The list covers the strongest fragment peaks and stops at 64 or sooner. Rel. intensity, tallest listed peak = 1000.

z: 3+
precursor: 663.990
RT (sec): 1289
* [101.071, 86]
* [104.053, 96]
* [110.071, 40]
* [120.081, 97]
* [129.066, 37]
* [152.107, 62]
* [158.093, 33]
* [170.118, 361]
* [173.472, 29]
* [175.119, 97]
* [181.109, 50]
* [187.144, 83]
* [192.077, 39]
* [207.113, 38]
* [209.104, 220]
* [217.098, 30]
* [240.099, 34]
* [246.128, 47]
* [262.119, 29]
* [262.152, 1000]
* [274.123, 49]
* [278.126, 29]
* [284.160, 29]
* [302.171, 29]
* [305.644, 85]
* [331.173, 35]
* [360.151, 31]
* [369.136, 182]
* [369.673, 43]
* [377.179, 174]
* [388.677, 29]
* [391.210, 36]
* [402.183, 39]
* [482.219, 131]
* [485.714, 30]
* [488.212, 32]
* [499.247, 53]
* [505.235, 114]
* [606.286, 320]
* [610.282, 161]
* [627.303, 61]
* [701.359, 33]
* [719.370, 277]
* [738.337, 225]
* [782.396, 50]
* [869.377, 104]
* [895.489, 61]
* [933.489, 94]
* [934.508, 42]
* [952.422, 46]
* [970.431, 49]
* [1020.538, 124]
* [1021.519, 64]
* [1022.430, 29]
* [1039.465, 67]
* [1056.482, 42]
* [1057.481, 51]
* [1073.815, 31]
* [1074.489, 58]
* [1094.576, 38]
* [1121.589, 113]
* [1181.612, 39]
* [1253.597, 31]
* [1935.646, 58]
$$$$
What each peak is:
262.152 y2
606.286 y5
719.370 y6
738.337 b6
209.104 b2
369.136 b3
377.179 y3
610.282 b5
482.219 b4
1020.538 y8
505.235 y4
1121.589 y9
869.377 b7
175.119 y1
104.053 M immonium
101.071 Q immonium
305.644 b5^2
181.109 a2
274.123 internal C(cam)I
970.431 b8
246.128 internal C(cam)I-28
952.422 b8-18
369.673 b6^2
110.071 H immonium
402.183 internal C(cam)IQ
158.093 y1-17
701.359 y6-18
488.212 y4-17
360.151 y3-17
485.714 b8^2
302.171 internal SK(hib)
284.160 internal SK(hib)-18
Peptide candidates: {"AHC(cam)IQQMTSK(hib)LTQDSR": 0.90}
PTMs: carbamidomethylation on C3 and hydroxyisobutyrylation on K10; Elemental formula: C80H136N26O29S2; Monoisotopic mass: 1988.9408 Da; Matched intensity: 69%; Backbone bonds with an ion: 13 of 15; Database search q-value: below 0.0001; Measured neutral mass: 1988.948 Da

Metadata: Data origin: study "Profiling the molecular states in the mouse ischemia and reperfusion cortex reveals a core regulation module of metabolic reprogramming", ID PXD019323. The biological material was derived from Mus musculus. Protein cleavage by trypsin. Acquisition details: instrument Q Exactive Plus, fragmentation HCD.